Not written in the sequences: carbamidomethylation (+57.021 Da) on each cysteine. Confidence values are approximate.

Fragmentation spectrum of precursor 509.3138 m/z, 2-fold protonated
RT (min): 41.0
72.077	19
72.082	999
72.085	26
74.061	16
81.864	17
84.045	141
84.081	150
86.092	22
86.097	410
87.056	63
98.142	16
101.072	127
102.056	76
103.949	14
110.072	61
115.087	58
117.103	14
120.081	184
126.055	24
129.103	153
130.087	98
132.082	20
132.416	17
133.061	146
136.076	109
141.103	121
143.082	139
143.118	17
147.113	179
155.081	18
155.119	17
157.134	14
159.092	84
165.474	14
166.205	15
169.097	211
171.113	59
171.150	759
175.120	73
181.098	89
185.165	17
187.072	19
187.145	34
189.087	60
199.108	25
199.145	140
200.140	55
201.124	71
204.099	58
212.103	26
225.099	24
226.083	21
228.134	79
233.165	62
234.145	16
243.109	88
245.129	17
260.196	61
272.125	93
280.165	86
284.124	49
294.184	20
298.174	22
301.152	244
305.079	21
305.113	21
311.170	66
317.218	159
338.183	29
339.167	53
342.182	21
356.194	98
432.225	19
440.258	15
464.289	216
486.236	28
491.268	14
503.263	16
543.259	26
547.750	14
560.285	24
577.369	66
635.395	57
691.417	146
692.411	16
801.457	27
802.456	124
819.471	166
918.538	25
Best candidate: VVQNIFGLK (prob. 0.90)
Elemental formula: C48H80N12O12
Error: +11.0 ppm
Matched intensity: 63%
Cleavages seen: 8 of 8
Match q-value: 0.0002
Taxon: Sordaria macrospora
Neutral mass: 1016.613 Da
Residues whose order the peaks leave open: none
Labelled peaks: 72.08 = immonium V | 171.15 = a2 | 86.10 = immonium L/I | 464.29 = y4 | 120.08 = immonium F | 147.11 = y1 | 819.47 = y7 | 317.22 = y3 | 129.10 = y1-H2O | 84.08 = immonium K-NH3 | 691.42 = y6 | 84.05 = immonium Q-NH3 | 199.15 = b2 | 101.07 = immonium Q | 802.46 = y7-NH3 | 130.09 = y1-NH3 | 356.19 = internal-QNI | 243.11 = internal-QN | 228.13 = internal-VQ | 577.37 = y5 | 87.06 = immonium N | 260.20 = y2 | 171.11 = internal-GL | 200.14 = internal-VQ-CO | 918.54 = y8 | 432.23 = internal-NIFG | 143.12 = internal-GL-CO | 503.26 = internal-QNIF

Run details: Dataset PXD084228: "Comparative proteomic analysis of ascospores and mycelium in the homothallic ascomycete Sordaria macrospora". Origin (species): Sordaria macrospora. Sample conditions: genotype: wild type; medium: SWG medium. Digest: trypsin. Precursors were fragmented using HCD; instrument: Q Exactive HF.